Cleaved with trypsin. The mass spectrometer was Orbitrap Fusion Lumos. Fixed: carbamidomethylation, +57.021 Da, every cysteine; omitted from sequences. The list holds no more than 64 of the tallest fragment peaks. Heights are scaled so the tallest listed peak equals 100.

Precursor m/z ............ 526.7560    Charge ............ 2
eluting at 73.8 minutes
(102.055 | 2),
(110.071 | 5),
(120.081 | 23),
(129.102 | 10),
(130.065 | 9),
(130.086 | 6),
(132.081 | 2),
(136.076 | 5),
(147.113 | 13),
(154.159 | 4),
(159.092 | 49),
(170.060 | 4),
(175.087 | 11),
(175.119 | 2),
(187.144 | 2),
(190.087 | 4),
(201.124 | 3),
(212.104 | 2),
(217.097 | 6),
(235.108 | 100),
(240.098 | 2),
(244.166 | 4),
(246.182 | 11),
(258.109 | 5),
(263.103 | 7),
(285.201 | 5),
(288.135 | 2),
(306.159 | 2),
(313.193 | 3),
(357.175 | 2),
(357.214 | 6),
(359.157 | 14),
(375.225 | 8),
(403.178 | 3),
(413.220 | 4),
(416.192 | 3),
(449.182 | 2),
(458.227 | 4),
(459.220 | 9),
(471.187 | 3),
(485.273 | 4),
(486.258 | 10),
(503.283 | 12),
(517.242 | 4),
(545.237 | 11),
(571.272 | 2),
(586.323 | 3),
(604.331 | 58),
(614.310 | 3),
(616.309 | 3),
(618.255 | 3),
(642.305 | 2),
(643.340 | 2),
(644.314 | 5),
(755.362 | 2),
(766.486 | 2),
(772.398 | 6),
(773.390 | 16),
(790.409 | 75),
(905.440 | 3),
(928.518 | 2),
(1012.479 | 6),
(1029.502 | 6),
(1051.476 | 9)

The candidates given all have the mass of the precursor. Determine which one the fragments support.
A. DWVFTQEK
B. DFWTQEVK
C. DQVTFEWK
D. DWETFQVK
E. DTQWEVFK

B, that is, DFWTQEVK. b and y ions matched in the spectrum: 1 for A, 8 for B, 1 for C, 2 for D and 1 for E.

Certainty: 99%
Fragment annotation:
235.108 → a2
790.409 → y6
604.331 → y5
159.092 → Imm-W
120.081 → Imm-F
773.390 → y6-NH3
359.157 → internal-TQE
147.113 → y1
503.283 → y4
246.182 → y2
545.237 → internal-WTQE
129.102 → y1-H2O
486.258 → y4-NH3
375.225 → y3
263.103 → b2
357.214 → y3-H2O
130.086 → y1-NH3
772.398 → y6-H2O
258.109 → internal-QE
485.273 → y4-H2O
458.227 → internal-TQEV
416.192 → internal-WTQ
586.323 → y5-H2O
240.098 → internal-QE-H2O
357.175 → internal-QEV
288.135 → internal-WT
102.055 → Imm-E
449.182 → b3